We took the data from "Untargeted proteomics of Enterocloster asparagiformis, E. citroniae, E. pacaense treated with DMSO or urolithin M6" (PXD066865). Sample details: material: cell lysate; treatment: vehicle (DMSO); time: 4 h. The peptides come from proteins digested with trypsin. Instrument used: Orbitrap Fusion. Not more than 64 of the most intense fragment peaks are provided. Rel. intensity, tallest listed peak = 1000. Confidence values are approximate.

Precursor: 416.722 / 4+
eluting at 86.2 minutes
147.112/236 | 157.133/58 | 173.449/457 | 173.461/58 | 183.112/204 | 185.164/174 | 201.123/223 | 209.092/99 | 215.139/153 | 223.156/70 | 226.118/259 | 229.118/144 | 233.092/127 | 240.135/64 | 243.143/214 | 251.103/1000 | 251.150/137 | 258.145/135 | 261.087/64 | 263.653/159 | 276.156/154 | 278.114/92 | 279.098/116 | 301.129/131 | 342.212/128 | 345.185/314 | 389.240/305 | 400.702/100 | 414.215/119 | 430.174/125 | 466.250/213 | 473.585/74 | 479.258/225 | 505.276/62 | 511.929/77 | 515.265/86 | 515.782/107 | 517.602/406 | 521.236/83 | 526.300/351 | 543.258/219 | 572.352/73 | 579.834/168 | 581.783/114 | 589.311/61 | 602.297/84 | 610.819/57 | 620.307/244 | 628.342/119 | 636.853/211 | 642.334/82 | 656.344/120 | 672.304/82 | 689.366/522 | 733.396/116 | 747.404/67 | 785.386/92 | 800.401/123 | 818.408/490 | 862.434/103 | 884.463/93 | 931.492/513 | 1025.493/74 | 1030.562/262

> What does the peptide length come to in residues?
Residues: 13.

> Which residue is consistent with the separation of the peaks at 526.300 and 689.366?
Observed difference: 163.066. Matching residue: tyrosine (Y). Residue mass: 163.063.

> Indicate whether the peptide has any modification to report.
Negative.

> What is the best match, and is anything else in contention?
LDYNKVLEYHIEK
Confidence: almost certain, 99%

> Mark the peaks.
- y1, 147.112
- y2, 276.156
- y3, 389.240
- y4, 526.300
- y4++, 263.653
- y5, 689.366
- y5++, 345.185
- y6, 818.408
- y7, 931.492
- y7++, 466.250
- y8, 1030.562
- y8++, 515.782
- y9++, 579.834
- y10++, 636.853
- y11+++, 479.258
- y12+++, 517.602
- b2, 229.118
- b6, 733.396
- y2-H2O, 258.145
- y6-H2O, 800.401
- y6-H2O++, 400.702
- y10-NH3++, 628.342
- a2, 201.123
- internal-HI-CO, 223.156
- internal-DY-CO, 251.103
- internal-HI, 251.150
- internal-YN, 278.114
- internal-DY, 279.098
- internal-YH, 301.129
- internal-YHI, 414.215
- internal-EYH, 430.174
- internal-YNKV, 505.276
- internal-DYNK, 521.236
- internal-LEYH, 543.258

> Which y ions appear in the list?
y1, y2, y3, y4, y5, y6, y7, y8, y9, y10, y11 and y12.

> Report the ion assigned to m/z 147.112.
The ion y1 gives the peak at m/z 147.112; it corresponds to the last residue (K), charge 1+.